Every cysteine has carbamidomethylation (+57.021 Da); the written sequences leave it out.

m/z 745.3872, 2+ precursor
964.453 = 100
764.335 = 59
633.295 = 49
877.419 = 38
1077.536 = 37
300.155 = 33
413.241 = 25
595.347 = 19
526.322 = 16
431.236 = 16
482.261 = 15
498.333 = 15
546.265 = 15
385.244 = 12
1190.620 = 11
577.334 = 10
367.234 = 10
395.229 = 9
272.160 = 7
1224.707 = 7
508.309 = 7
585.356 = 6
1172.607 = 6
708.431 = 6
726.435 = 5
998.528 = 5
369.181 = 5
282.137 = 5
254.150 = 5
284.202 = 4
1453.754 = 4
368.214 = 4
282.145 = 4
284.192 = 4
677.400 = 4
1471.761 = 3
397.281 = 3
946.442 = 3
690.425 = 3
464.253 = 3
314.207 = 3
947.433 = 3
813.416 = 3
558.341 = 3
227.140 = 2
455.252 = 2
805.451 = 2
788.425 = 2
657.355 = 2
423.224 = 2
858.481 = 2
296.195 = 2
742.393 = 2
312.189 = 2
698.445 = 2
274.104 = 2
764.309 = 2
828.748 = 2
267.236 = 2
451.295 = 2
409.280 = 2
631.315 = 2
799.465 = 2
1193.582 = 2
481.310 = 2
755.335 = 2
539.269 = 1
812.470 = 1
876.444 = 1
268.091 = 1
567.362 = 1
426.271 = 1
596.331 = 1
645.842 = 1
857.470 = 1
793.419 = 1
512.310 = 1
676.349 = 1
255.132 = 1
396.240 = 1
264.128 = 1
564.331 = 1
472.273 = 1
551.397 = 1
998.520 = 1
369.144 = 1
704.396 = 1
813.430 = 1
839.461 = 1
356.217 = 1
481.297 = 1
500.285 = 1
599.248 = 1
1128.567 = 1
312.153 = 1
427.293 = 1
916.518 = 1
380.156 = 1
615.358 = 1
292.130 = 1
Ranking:
1. EGLLLSLMSDQQR (confidence 99%)
PTMs: none
Molecular formula: C62H108N18O22S
Mass error: -0.5 ppm
Share of listed intensity explained: 72%
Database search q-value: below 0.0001
Protein: Exopolyphosphatase GppA (CCNA_01686, A0A0H3C8J7)
Protein's organism: Caulobacter vibrioides
Neutral mass: 1488.760 Da
Order not fixed by the main ion series: E1-L3, Q11-R13
Assigned peaks: 272.160: a3 | 282.145: b3-H2O | 296.195: int. LLS-H2O | 300.155: b3 | 314.207: int. LLS | 385.244: a4 | 395.229: b4-H2O | 397.281: int. GLLL | 413.241: b4 | 427.293: int. LLLS | 431.236: y3 | 508.309: b5-H2O | 526.322: b5 | 539.269: y9^2 | 546.265: y4 | 595.347: b6-H2O | 633.295: y5 | 698.445: a7 | 708.431: b7-H2O | 726.435: b7 | 764.335: y6 | 839.461: b8-H2O | 857.470: b8 | 877.419: y7 | 946.442: y8-H2O | 947.433: y8-NH3 | 964.453: y8 | 1077.536: y9 | 1172.607: y10-H2O | 1190.620: y10
Probable second peptide in the scan: LGVGMQGVAQGEAAYQAAVAFAK (3+, m/z 746.38): 677.400: y7 | 742.393: b8 | 805.451: y8 | 813.430: b9

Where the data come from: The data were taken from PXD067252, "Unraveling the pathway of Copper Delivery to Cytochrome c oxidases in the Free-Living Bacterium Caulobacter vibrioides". Biological source: Caulobacter vibrioides NA1000. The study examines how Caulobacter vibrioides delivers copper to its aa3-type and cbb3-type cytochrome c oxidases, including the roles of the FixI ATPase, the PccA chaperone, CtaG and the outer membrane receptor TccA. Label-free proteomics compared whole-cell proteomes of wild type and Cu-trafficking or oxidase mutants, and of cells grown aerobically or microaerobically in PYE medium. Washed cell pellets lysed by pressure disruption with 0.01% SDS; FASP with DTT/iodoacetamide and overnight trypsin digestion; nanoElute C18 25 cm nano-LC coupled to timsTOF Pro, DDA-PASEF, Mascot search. Recorded for this sample: strain: NA1000; material: whole cells. The proteins had been digested by trypsin. MS used: timsTOF Pro.